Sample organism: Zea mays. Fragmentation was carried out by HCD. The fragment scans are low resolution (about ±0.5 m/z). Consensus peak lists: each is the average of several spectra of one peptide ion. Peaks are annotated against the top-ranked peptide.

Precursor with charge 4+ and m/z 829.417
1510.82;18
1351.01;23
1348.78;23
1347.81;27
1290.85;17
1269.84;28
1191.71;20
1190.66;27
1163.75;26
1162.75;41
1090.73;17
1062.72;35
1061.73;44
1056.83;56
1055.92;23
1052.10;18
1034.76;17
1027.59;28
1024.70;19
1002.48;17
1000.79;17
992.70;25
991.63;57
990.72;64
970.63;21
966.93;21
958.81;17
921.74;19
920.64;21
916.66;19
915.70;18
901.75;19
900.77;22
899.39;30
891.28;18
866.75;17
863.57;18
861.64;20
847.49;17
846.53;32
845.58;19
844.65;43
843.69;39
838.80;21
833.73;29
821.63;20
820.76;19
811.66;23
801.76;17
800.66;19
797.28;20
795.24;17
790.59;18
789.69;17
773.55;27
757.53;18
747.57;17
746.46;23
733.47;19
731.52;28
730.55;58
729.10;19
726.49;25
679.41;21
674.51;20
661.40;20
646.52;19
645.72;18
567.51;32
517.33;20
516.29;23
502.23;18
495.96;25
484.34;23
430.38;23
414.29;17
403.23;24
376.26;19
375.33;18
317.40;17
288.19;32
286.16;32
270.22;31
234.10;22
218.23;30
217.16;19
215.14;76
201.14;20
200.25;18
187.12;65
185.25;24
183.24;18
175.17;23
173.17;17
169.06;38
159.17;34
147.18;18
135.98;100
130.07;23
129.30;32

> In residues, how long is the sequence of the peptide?
It has 30 residues.

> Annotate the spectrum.
147.18 [y1+], 218.23 [y2+], 317.40 [y3+], 159.17 [y3++], 430.38 [y4+], 567.51 [y5+], 730.55 [y6+], 843.69 [y7+], 990.72 [y8+], 495.96 [y8++], 1061.73 [y9+], 1162.75 [y10+], 1290.85 [y11+], 1347.81 [y12+], 674.51 [y12++], 1510.82 [y13+], 891.28 [y16++], 1351.01 [y24++], 215.14 [b2+], 286.16 [b3+], 502.23 [b5+], 129.30 [y1-H2O+], 200.25 [y2-H2O+], 484.34 [b5-H2O+], 187.12 [a2+], 846.53 [y23+++ or y15-H2O++], 731.52 [y6+ isotope], 1062.72 [y9+ isotope], 1163.75 [y10+ isotope], 1348.78 [y12+ isotope]

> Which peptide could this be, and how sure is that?
VDATDLYGYQATHVAAQYGQTAFIYHIVAK - 0.99

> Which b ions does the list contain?
b2, b3 and b5.

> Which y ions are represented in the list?
y1, y2, y3, y4, y5, y6, y7, y8, y9, y10, y11, y12, y13, y16 and y24.

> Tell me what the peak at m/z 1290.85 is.
The annotation at m/z 1290.85 is y11+, which stands for the last 11 residues (QTAFIYHIVAK), charge 1+.